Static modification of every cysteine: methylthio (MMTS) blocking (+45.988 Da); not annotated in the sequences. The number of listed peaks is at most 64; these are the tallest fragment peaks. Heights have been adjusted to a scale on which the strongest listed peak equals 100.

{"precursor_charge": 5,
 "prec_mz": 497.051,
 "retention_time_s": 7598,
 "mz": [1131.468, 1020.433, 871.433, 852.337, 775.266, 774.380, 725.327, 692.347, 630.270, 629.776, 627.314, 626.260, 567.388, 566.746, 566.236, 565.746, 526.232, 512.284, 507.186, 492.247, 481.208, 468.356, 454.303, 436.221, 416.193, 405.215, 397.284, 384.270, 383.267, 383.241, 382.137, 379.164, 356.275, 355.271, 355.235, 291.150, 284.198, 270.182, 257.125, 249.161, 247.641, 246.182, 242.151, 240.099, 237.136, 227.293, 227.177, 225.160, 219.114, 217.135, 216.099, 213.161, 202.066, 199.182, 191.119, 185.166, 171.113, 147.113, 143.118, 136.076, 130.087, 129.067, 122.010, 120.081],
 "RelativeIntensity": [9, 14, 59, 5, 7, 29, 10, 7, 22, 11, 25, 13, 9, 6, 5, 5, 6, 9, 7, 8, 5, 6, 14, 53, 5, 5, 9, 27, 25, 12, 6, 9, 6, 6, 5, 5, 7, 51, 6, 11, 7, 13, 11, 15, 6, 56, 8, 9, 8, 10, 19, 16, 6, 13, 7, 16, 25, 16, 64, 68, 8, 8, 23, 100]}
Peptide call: GLVLIAFSQYLQQCPFDEHVK (confidence 99%)
Mods: only the fixed ones
Calculated monoisotopic mass: 2480.2232 Da
Matched intensity: 78%
Bond coverage: 12 of 20
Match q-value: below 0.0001
Organism: Bos taurus
Measured neutral mass: 2480.219 Da
Stretches of unproven order: G1-L2, I5-A6, F7-Q13
Peak labels: 120.08 (imm F), 136.08 (imm Y), 143.12 (a2+), 871.43 (y7+), 436.22 (y7++), 270.18 (b3+), 774.38 (y6+), 171.11 (b2+), 383.27 (b4+), 627.31 (y5+), 630.27 (y10-NH3++), 216.10 (int SQ), 147.11 (y1+), 213.16 (int LV), 185.17 (int LV-CO), 1020.43 (y8+), 626.26 (int PFDEH), 199.18 (int LI-CO), 246.18 (y2+), 383.24 (y3+), 629.78 (y10-H2O++), 242.15 (int LQ), 725.33 (int PFDEHV), 1131.47 (y9-NH3+), 512.28 (y4+), 397.28 (int VLIA), 567.39 (b6+), 379.16 (int SQY), 130.09 (y1-NH3+), 492.25 (int SQYL), 219.11 (int AF), 227.18 (int LI), 191.12 (int AF-CO), 247.64 (y4-H2O++), 526.23 (int FSQY), 382.14 (int DEH), 237.14 (int HV), 257.13 (int QQ), 355.27 (a4+), 565.75 (y9-H2O++), 405.22 (int QYL), 291.15 (y7+++), 566.24 (y9-NH3++), 481.21 (int DEHV)

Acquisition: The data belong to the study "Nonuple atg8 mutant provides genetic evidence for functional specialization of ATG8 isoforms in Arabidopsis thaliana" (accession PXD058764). organism=Arabidopsis thaliana. Experimental condition: strain: Col-0; material: seedlings, 7-day-old; extract: streptavidin pull-down of biotinylated proteins, on-bead trypsin digest. Peptides were generated by digestion with trypsin. Note that the data were acquired on Orbitrap Exploris 480 with HCD fragmentation.